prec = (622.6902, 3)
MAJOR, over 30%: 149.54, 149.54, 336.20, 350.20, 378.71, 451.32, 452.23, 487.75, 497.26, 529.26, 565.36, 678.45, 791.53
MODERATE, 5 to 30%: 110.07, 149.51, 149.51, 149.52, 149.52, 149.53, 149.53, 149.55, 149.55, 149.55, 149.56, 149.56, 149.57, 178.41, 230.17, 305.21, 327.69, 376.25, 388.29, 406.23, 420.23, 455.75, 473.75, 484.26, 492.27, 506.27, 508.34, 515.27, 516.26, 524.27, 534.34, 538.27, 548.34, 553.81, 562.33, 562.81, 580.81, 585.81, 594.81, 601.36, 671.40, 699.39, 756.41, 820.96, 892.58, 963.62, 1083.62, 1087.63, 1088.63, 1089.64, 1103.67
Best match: (+304.21)-AWHGM(+15.99)ATLLNK(+304.21)
Assignment confidence: near certain
Also possible: nothing close
Modifications: a TMTpro tag on the N-terminus, oxidation on M5 and a TMTpro tag on K11
Chemical formula: C72[13C]14H138N18[15N]4O21S
Mass error: +0.5 ppm
Cleavages seen: 10 of 10
Protein match: Kelch-like protein 22 (KLHL22, Q53GT1)
Protein positions: 484-494
Precursor neutral mass: 1865.049 Da
What each peak is: immonium H (110.07); cleaved tag (305.21); b3^2 (350.20); b1 (376.25); b4^2 (378.71); y1 (451.32); b5^2 (452.23); b6^2 (487.75); b7-H2O^2 (529.26); a2 (534.34); b7^2 (538.27); y2-NH3 (548.34); b2 (562.33); y2 (565.36); b8-H2O^2 (585.81); b8^2 (594.81); parent-CH4SO^3 (601.36); a3 (671.40); y3 (678.45); b3 (699.39); b4 (756.41); y4 (791.53); y5 (892.58); y6 (963.62); y8-CH4SO (1103.67)

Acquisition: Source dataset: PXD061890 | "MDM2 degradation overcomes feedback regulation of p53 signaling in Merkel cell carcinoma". Species sampled: Homo sapiens. Peptides were generated by digestion with trypsin. The measurements used Orbitrap Fusion Lumos as the mass spectrometer and HCD for fragmentation.